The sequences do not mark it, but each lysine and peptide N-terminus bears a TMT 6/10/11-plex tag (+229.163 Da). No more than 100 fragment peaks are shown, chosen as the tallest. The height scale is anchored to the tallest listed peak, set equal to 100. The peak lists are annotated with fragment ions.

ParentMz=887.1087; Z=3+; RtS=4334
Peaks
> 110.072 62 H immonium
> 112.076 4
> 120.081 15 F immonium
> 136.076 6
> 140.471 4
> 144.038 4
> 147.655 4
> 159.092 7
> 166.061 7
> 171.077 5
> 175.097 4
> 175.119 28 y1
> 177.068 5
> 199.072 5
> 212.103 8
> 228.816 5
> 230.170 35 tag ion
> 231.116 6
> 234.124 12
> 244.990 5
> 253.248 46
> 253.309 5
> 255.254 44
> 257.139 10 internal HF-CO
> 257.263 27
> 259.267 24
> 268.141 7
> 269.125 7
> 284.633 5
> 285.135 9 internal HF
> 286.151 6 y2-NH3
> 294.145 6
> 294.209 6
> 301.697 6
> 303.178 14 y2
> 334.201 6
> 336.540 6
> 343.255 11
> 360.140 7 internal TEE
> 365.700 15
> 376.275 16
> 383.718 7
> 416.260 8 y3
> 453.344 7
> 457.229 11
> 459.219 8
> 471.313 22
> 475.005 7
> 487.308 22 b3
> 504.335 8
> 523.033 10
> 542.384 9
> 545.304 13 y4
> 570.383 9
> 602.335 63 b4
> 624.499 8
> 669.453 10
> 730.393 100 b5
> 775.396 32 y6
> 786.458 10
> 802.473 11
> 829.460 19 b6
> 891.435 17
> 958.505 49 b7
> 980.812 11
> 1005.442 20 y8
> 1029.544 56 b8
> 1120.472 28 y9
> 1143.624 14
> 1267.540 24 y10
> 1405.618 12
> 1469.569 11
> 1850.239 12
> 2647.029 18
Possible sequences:
  GSIDQVEAIIHFDDDTEELQR, probability 0.99
Mods: only the fixed ones
Molecular formula: C111[13C]4H180N29[15N]O42
Monoisotopic mass: 2658.2976 Da
Precursor mass error: +2.5 ppm
Backbone bonds with an ion: 14 of 20
Protein match: COP9 signalosome complex subunit 4 (KIW84_074812, A0A9D4VTR6)
Position in protein: 349-369
Organism: Pisum sativum

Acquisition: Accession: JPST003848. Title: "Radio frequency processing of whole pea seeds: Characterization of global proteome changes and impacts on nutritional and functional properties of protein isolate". Derived from Lathyrus oleraceus subsp. oleraceus. Yellow pea seeds were treated with radio frequency processing and the protein isolate was analysed by TMT-labelled global proteomics. Runs are fractions of two TMT plexes; the mixed conditions are labelled within each run. Conditions of this sample: material: seed protein isolate. Peptides were generated by digestion with trypsin. Tandem mass spectra were obtained on Q Exactive.